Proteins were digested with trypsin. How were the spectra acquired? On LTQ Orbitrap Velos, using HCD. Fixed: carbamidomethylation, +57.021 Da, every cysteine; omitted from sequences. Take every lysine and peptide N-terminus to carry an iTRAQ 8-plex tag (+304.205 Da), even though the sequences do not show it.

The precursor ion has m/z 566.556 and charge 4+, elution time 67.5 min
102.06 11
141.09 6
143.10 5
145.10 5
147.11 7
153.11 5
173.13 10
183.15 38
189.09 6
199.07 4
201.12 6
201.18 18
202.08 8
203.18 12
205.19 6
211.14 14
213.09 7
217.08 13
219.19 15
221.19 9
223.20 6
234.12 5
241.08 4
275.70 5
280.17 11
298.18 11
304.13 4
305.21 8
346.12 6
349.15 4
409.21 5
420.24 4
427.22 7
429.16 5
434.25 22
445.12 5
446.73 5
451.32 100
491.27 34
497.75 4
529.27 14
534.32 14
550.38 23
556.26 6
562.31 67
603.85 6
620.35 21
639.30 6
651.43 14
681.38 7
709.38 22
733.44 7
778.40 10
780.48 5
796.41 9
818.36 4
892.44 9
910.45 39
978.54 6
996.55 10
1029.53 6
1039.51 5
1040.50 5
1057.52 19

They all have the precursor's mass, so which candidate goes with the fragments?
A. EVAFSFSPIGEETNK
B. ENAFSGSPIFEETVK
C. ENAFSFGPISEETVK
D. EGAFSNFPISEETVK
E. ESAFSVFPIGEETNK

Option: D; peptide: EGAFSNFPISEETVK. In terms of matched b and y ions, the counts are 3 for A, 7 for B, 9 for C, 13 for D and 3 for E.

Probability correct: 99%
Fragment matches: 451.32 is y1, 550.38 is y2, 275.70 is y2++, 651.43 is y3, 996.55 is y6, 603.85 is y8++, 434.25 is b1, 491.27 is b2, 562.31 is b3, 709.38 is b4, 796.41 is b5, 910.45 is b6, 1057.52 is b7, 978.54 is y6-H2O, 778.40 is b5-H2O, 892.44 is b6-H2O, 1039.51 is b7-H2O, 534.32 is a3, 681.38 is a4, 1029.53 is a7, 173.13 is IS-CO internal, 183.15 is PI-CO internal, 189.09 is SE-CO internal, 199.07 is SE-H2O internal, 201.12 is IS internal, 202.08 is SN internal, 211.14 is PI internal, 217.08 is SE internal, 280.17 is PIS-H2O internal, 298.18 is PIS internal, 346.12 is SEE internal, 349.15 is FSN internal, 427.22 is PISE internal, 556.26 is PISEE internal, 102.06 is imm(E), 305.21 is whole tag, 1040.50 is b7-H2O M+1